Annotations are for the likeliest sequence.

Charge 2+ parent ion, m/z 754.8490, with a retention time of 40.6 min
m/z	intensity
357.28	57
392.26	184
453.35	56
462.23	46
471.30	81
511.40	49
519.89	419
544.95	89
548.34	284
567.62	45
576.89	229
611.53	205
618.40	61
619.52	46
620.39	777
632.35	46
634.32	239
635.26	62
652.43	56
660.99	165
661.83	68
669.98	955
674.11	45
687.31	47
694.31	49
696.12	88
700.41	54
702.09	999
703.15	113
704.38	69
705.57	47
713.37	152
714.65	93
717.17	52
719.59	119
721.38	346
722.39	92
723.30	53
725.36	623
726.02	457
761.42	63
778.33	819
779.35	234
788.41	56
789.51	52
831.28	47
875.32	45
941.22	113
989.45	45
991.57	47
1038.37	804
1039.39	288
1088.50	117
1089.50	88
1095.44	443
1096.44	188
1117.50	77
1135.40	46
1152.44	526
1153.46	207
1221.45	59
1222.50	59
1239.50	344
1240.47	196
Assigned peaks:
| m/z | ion |
|---|---|
| 392.26 | y3 +GC[Carbamidomethyl]R |
| 634.32 | y5 +NQ |
| 721.38 | y6 +S |
| 778.33 | y7 +G |
| 941.22 | y8 +Y |
| 1038.37 | y9 +P |
| 519.89 | y9^2 |
| 1095.44 | y10 +G |
| 548.34 | y10^2 |
| 1152.44 | y11 +G |
| 576.89 | y11^2 |
| 1239.50 | y12 +S |
| 620.39 | y12^2 |
| 669.98 | y13^2 +V |
| 357.28 | b4 |
| 471.30 | b6 +GG |
| 788.41 | b9 +PYG |
| 875.32 | b10 +S |
| 989.45 | b11 +N |
| 1117.50 | b12 +Q |
| 761.42 | y7-NH3 |
| 1135.40 | y11-NH3 |
| 1221.45 | y12-H2O |
| 660.99 | y13-H2O^2 |
| 453.35 | b6-H2O |
| 713.37 | b8-H2O |
| 635.26 | y5 isotope |
| 722.39 | y6 isotope |
| 779.35 | y7 isotope |
| 1039.39 | y9 isotope |
| 1096.44 | y10 isotope |
| 1153.46 | y11 isotope |
| 1240.47 | y12 isotope |
Top hit: GIVSGGPYGSNQGC[Carbamidomethyl]R (prob. 99%)
Modifications: carbamidomethylation on C14
Monoisotopic mass: 1507.6838 Da
Backbone bonds with an ion: 11 of 14
Protein's organism: Drosophila melanogaster
Precursor neutral mass: 1507.683 Da
Order not fixed by the main ion series: G1-I2, G13-R15

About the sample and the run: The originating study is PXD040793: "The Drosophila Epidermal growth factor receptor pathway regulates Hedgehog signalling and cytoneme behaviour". This one is from Drosophila melanogaster. Sample conditions: material: whole larvae; genotype: act-Gal4, Gal80ts > UAS-Ihog-RFP; treatment: RFP-Trap pull-down of Ihog-RFP; time: 18 h transgene expression; extract: RFP-Trap immunoprecipitate. Protein cleavage by trypsin. MS instrument: LTQ Orbitrap Velos | fragmentation: CID. Fragment tolerance: 0.5 m/z.